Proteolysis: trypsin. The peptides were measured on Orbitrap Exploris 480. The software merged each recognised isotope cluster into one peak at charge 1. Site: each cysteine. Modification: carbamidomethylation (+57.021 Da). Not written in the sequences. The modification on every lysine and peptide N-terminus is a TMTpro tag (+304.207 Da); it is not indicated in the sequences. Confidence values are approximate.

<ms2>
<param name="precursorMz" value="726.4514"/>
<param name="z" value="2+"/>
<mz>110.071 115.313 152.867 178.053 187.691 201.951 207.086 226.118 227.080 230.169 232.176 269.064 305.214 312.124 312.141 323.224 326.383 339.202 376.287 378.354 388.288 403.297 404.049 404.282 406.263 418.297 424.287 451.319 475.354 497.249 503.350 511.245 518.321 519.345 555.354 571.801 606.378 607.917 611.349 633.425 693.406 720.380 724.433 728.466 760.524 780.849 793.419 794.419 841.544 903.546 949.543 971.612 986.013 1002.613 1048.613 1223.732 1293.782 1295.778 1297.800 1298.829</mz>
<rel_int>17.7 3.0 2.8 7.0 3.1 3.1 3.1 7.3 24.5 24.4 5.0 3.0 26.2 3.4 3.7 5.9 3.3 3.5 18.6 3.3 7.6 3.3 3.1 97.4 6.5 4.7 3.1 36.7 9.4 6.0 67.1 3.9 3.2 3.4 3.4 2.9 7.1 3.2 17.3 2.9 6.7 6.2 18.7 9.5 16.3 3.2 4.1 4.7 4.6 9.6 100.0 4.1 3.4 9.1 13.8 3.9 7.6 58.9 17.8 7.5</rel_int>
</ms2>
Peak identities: internal PQ 226.118, intact tag 305.214, internal PQL 339.202, a1+ 376.287, b1+ 404.282, y1+ 451.319, a2+ 475.354, b2+ 503.350, y2+ 611.349, y3+ 724.433, b4+ 728.466, b5+ 841.544, y5+ 949.543, y6+ 1048.613
Rank 1: VVPQLCK
Certainty: 95%
PTMs: only the fixed ones; Formula: C53[13C]14H116N12[15N]4O16S; Monoisotopic mass: 1450.8827 Da; Precursor mass error: +3.8 ppm; Share of listed intensity explained: 56%; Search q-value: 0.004; Precursor neutral mass: 1450.888 Da; Residues whose order the peaks leave open: P3-Q4